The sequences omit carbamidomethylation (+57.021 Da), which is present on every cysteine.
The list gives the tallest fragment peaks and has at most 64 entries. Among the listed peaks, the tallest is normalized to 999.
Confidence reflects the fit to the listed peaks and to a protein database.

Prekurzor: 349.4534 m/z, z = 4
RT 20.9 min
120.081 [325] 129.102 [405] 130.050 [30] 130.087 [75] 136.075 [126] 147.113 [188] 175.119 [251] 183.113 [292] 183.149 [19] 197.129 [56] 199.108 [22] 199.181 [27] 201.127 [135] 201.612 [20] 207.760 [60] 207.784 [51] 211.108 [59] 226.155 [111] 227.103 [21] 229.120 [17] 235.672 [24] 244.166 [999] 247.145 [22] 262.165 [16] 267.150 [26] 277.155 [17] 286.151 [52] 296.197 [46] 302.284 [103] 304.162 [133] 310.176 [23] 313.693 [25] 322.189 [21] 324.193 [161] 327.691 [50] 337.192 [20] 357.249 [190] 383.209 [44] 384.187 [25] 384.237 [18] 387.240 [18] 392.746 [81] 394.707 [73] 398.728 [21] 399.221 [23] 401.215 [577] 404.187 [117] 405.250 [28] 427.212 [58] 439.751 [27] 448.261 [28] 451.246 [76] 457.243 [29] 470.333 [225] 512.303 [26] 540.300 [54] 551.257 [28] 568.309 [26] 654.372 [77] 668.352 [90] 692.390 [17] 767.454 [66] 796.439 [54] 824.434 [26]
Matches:
1. VKAFAHLQVPER - 99%
Calculated monoisotopic mass: 1393.7830 Da | Precursor mass error: +1.1 ppm | Matched intensity: 27% | Backbone bonds with an ion: 7 of 11 | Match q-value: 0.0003 | From protein: Basement membrane-specific heparan sulfate proteoglycan core protein (HSPG2, P98160) | Protein positions: 3650-3661 | Protein's organism: Homo sapiens
Annotated peaks:
120.081 [325] [F immonium] 129.102 [405] [none] 130.050 [30] [none] 130.087 [75] [none] 136.075 [126] [none] 147.113 [188] [none] 175.119 [251] [y1] 183.113 [292] [none] 183.149 [19] [none] 197.129 [56] [none] 199.108 [22] [none] 199.181 [27] [none] 201.127 [135] [none] 201.612 [20] [none] 207.760 [60] [none] 207.784 [51] [none] 211.108 [59] [none] 226.155 [111] [none] 227.103 [21] [none] 229.120 [17] [none] 235.672 [24] [none] 244.166 [999] [none] 247.145 [22] [none] 262.165 [16] [none] 267.150 [26] [none] 277.155 [17] [none] 286.151 [52] [y2-18] 296.197 [46] [none] 302.284 [103] [none] 304.162 [133] [y2] 310.176 [23] [none] 313.693 [25] [none] 322.189 [21] [int AHL] 324.193 [161] [none] 327.691 [50] [b6^2] 337.192 [20] [none] 357.249 [190] [none] 383.209 [44] [none] 384.187 [25] [y3-17] 384.237 [18] [none] 387.240 [18] [none] 392.746 [81] [none] 394.707 [73] [none] 398.728 [21] [none] 399.221 [23] [none] 401.215 [577] [y3] 404.187 [117] [none] 405.250 [28] [none] 427.212 [58] [int AFAH] 439.751 [27] [y7^2] 448.261 [28] [b8^2] 451.246 [76] [none] 457.243 [29] [none] 470.333 [225] [none] 512.303 [26] [none] 540.300 [54] [none] 551.257 [28] [none] 568.309 [26] [none] 654.372 [77] [b6] 668.352 [90] [none] 692.390 [17] [none] 767.454 [66] [b7] 796.439 [54] [none] 824.434 [26] [none]

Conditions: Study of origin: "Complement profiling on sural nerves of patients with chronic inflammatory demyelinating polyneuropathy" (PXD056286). The specimen is from Homo sapiens. The protease here was trypsin. Instrument = Q Exactive HF; fragmentation = HCD.